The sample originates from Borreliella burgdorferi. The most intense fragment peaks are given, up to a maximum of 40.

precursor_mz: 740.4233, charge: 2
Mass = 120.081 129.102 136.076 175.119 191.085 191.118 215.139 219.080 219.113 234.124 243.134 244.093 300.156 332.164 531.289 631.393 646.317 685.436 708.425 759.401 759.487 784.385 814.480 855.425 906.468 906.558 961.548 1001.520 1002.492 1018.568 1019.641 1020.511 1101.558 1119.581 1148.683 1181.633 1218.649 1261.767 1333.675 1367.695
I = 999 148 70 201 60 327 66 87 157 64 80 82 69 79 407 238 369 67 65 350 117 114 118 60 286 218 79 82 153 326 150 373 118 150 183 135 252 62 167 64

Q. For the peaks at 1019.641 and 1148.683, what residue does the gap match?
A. Difference 129.042, in line with glutamate (E) (residue mass 129.043).

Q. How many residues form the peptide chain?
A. 12 residues in total.

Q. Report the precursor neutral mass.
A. Subtract 1.00728 from the m/z and multiply the result by 2: 1478.832 Da.

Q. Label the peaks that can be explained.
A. 175.119 -> y1 +R | 631.393 -> y5 | 759.487 -> y6 +K | 906.558 -> y7 +F | 1019.641 -> y8 +L | 1148.683 -> y9 +E | 1261.767 -> y10 +L | 219.080 -> b2 +M[Oxidation]A | 332.164 -> b3 +L | 191.085 -> a2 | 708.425 -> precursor-CH4SO²⁺ | 120.081 -> imm. F

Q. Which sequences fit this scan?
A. M[Oxidation]ALELFKPFVIR (99%)

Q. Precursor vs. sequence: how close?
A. m/z calculated: 740.4232. Resulting error: +0.1 ppm.